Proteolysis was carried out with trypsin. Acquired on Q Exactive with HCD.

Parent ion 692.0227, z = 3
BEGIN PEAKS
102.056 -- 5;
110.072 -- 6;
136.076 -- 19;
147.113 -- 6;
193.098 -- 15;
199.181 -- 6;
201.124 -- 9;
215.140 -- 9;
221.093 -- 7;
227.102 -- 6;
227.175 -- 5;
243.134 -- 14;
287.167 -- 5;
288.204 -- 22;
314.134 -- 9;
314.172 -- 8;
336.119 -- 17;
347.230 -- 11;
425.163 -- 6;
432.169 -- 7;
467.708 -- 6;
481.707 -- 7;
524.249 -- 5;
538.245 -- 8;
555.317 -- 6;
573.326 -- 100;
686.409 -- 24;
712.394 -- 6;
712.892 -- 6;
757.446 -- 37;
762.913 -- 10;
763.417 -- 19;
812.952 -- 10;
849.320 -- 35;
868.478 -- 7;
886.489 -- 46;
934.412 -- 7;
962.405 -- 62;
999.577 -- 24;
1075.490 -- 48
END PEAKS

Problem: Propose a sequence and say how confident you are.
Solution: YMHAGSSDLLLEAIPESLK - very high

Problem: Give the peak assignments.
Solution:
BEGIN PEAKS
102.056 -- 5 imm(E);
110.072 -- 6 imm(H);
136.076 -- 19 imm(Y);
147.113 -- 6 y1;
193.098 -- 15 n/a;
199.181 -- 6 int LL-CO;
201.124 -- 9 int SL;
215.140 -- 9 int LE-CO;
221.093 -- 7 n/a;
227.102 -- 6 int PE;
227.175 -- 5 int LL;
243.134 -- 14 int LE;
287.167 -- 5 y5 2+;
288.204 -- 22 n/a;
314.134 -- 9 int PES;
314.172 -- 8 int LEA;
336.119 -- 17 n/a;
347.230 -- 11 y3;
425.163 -- 6 b8 2+;
432.169 -- 7 b3;
467.708 -- 6 n/a;
481.707 -- 7 b9 2+;
524.249 -- 5 n/a;
538.245 -- 8 b10 2+;
555.317 -- 6 y5-H2O;
573.326 -- 100 y5;
686.409 -- 24 y6;
712.394 -- 6 n/a;
712.892 -- 6 n/a;
757.446 -- 37 y7;
762.913 -- 10 n/a;
763.417 -- 19 n/a;
812.952 -- 10 y16-H2O 2+;
849.320 -- 35 b8;
868.478 -- 7 y8-H2O;
886.489 -- 46 y8;
934.412 -- 7 a9;
962.405 -- 62 b9;
999.577 -- 24 y9;
1075.490 -- 48 b10
END PEAKS

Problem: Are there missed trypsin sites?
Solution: None present.

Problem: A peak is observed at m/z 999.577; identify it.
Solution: It is y9 at m/z 999.577: the last 9 residues (LEAIPESLK), charge 1+.

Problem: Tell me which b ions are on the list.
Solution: b3, b8, b9 and b10.

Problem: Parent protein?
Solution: Golgi-specific brefeldin A-resistance guanine nucleotide exchange factor 1 isoform X1 (gbf1, A0AA54CV65, Danio rerio), residues 1660 to 1678 (other genes whose proteins hold it: 1).